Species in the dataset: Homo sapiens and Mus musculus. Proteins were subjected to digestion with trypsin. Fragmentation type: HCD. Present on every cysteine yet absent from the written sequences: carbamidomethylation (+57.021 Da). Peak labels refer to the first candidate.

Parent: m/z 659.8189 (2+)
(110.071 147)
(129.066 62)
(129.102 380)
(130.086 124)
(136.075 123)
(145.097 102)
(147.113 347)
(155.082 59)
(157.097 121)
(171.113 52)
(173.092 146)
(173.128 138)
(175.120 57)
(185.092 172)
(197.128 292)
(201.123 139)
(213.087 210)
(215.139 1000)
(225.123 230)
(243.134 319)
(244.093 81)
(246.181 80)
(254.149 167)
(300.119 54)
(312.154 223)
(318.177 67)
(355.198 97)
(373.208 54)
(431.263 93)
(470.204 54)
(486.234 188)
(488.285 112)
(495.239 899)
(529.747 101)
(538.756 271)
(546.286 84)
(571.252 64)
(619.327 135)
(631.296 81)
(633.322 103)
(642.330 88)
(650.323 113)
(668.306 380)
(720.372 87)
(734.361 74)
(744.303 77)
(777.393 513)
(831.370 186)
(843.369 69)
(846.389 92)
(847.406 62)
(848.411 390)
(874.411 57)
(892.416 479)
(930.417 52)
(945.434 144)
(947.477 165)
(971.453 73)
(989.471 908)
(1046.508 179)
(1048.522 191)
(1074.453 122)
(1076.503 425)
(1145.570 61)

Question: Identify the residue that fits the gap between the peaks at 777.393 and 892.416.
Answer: That is a gap of 115.023, so it matches aspartate (D) (residue mass 115.027).

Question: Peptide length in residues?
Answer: 12 residues in total.

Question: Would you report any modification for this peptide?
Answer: Nope.

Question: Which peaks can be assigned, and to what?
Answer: [(147.113, "y1 +K"), (246.181, "y2 +V"), (488.285, "y4 +NQ"), (619.327, "y5 +M"), (720.372, "y6 +T"), (777.393, "y7 +G"), (892.416, "y8 +D"), (989.471, "y9 +P"), (495.239, "y9++"), (1076.503, "y10 +S"), (538.756, "y10++"), (243.134, "b2 +EL"), (129.102, "y1-H2O"), (130.086, "y1-NH3"), (874.411, "y8-H2O"), (971.453, "y9-H2O"), (486.234, "y9-H2O++"), (529.747, "y10-H2O++"), (225.123, "b2-H2O"), (312.154, "b3-H2O"), (215.139, "a2"), (157.097, "int(SP-CO)"), (173.128, "int(LS-CO)"), (185.092, "int(SP)"), (201.123, "int(LS)"), (213.087, "int(PD)"), (300.119, "int(SPD)")]

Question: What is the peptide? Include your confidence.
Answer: ELSPDGTMNQVK, probability 99%